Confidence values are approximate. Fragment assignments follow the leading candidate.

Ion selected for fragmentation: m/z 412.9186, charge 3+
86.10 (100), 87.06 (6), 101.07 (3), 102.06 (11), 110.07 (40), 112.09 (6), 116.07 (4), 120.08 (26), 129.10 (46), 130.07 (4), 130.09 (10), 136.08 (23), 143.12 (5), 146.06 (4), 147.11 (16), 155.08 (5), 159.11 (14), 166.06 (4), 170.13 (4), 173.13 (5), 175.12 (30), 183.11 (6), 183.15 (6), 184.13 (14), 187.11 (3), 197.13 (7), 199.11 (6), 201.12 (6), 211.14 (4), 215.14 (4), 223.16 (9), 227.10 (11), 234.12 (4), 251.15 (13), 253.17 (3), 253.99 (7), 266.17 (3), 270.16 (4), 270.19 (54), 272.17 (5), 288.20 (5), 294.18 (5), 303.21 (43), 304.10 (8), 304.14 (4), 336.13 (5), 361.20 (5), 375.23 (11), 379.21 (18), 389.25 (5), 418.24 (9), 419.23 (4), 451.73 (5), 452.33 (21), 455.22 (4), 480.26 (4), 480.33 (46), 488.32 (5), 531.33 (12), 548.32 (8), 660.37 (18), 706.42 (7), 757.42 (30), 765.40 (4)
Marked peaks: 86.10: imm L/I | 102.06: imm E | 112.09: imm R-17 | 175.12: y1 | 183.15: IP-28 internal | 184.13: b3^2 | 199.11: PE-28 internal | 211.14: IP internal | 227.10: PE internal | 253.17: b2-17 | 266.17: y4^2 | 270.19: b2 | 303.21: y2 | 379.21: y6^2 | 418.24: y3 | 452.33: a4 | 455.22: PELD internal | 480.33: b4 | 531.33: y4 | 660.37: y5 | 706.42: b6 | 757.42: y6
First choice: RIPLPELDKR
Assignment confidence: almost certain
Modifications: none | Calculated monoisotopic mass: 1235.7350 Da | Precursor error: -0.8 ppm | Matched intensity: 55% | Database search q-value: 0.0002 | From protein: Mitochondrial-processing peptidase subunit beta (pdam_00016064, A0A3M6TVL9) | Protein positions: 427-436 | Precursor neutral mass: 1235.734 Da | Order not fixed by the main ion series: R1-I2

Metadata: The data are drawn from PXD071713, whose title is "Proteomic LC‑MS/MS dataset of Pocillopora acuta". The sample was taken from Pocillopora acuta. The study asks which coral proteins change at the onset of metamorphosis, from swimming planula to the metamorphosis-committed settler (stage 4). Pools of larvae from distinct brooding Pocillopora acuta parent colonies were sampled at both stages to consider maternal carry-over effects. Pools of 10 larvae extracted with TFA and neutralised with Tris, reduced (TCEP), alkylated (chloroacetamide), trypsin-digested and C18-desalted. NanoLC on CSH C18 with a 45 min gradient, Q Exactive HF, positive ESI, Top20 DDA. Recorded for this sample: material: whole larvae (pool of 10); time: stage 4 settler. Proteolysis was carried out with trypsin. How were the spectra acquired? On Q Exactive HF, using HCD.